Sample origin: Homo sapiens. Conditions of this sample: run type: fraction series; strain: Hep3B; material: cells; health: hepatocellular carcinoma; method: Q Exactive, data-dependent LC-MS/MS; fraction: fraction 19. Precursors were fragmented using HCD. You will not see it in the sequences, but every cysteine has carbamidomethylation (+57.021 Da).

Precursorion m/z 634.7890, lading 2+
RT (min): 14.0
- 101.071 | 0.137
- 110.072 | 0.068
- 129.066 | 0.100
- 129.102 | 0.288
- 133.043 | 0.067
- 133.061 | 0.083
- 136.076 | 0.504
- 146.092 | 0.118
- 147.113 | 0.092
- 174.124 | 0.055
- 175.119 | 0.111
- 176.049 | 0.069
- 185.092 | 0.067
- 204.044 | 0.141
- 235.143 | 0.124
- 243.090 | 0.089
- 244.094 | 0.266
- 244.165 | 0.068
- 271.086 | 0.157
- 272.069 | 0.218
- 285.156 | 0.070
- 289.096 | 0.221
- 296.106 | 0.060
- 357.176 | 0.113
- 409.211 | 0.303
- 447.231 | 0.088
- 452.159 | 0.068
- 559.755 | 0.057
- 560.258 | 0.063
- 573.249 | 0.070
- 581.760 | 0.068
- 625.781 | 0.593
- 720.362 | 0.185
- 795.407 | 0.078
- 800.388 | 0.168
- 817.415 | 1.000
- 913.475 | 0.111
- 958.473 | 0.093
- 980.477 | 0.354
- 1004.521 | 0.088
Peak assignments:
y1: 175.119
y4: 447.231
y7: 720.362
y8: 817.415
y8²⁺: 409.211
y9: 980.477
b2: 289.096
b3: 452.159
y8-NH3: 800.388
b2-H2O: 271.086
b2-NH3: 272.069
a1: 101.071
parent-H2O²⁺: 625.781
int. PS: 185.092
Imm-C(cam): 133.043
Imm-Y: 136.076
Call: QCYPSSVNSAR 99%
Calculated mass: 1267.5615 Da
Share of listed intensity explained: 64%
Protein: CCR4-NOT transcription complex subunit 10 (CNOT10, Q9H9A5)
Location: 632-642
Species: Homo sapiens
Measured neutral mass: 1267.563 Da
Order not fixed by the main ion series: Q1-C2, S5-V7, N8-A10